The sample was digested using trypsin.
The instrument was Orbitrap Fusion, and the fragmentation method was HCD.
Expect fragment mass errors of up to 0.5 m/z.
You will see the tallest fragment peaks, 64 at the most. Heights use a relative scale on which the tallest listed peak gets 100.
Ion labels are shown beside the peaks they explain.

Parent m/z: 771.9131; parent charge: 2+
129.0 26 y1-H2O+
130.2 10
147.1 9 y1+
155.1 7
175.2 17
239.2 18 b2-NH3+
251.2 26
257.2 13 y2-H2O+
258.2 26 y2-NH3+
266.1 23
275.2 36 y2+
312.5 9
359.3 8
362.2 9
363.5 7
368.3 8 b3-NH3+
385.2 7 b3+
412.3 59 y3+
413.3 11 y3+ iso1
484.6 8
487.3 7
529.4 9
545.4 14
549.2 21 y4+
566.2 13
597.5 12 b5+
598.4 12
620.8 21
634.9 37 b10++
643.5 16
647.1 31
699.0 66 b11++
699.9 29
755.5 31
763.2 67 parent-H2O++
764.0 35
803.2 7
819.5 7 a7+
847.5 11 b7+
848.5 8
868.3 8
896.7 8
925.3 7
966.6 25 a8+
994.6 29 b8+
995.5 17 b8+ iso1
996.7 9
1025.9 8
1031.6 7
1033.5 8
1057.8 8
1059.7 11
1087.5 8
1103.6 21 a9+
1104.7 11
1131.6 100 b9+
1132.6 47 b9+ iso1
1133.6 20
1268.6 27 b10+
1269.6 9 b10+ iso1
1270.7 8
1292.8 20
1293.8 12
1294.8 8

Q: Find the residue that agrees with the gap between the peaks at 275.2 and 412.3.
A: The residue matching the gap of 137.1 is histidine (H), residue mass 137.1.

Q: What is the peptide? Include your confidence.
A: VREVLSYFHHQK
ID confidence: very strong, 99%

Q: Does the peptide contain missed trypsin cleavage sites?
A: 1 found, after R2.